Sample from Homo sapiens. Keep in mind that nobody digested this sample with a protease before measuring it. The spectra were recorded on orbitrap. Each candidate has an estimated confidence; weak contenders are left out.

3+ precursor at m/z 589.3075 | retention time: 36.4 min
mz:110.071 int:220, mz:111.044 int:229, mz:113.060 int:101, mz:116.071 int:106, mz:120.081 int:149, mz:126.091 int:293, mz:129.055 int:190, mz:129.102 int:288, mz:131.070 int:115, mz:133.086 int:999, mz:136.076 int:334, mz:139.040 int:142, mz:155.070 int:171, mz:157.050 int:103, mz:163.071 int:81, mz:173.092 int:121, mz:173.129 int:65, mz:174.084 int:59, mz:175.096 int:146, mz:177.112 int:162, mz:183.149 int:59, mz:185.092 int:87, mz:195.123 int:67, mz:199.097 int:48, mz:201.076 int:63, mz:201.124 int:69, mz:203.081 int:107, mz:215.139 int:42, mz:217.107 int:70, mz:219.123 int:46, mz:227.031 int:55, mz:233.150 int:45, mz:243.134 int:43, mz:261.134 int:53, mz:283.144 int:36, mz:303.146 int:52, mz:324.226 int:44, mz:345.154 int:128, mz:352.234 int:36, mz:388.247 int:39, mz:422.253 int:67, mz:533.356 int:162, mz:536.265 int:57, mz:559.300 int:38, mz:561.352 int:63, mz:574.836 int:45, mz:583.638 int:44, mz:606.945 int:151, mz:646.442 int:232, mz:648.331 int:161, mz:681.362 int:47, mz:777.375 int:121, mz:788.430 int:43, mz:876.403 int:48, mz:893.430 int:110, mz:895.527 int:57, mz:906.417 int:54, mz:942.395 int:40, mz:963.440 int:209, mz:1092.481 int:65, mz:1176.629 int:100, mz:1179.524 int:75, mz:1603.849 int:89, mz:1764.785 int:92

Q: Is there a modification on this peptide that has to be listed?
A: None to report.

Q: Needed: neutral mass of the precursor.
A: 1764.901 Da, the result of (m/z minus 1.00728) times 3.

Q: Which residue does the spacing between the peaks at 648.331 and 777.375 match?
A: The gap is 129.044, which matches glutamate (E), residue mass 129.043.

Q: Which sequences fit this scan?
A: YRKLLEGEESRLESG
Reliability: 0.99

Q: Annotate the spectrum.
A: 136.076 -> Imm-Y, 163.071 -> y2, 303.146 -> b2-NH3, 533.356 -> a4, 561.352 -> b4, 583.638 -> parent-NH3^3, 648.331 -> y6, 681.362 -> b11^2, 777.375 -> y7, 906.417 -> y8, 963.440 -> y9, 1092.481 -> y10, 1603.849 -> b13

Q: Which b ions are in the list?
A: b4, b11 and b13.

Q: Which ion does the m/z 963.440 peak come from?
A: Assignment for m/z 963.440: y9, i.e. the last 9 residues (GEESRLESG), charge 1+.

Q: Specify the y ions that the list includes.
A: y2, y6, y7, y8, y9 and y10.

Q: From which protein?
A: Keratin, type II cytoskeletal 8 (KRT8, P05787), residues 391 to 405.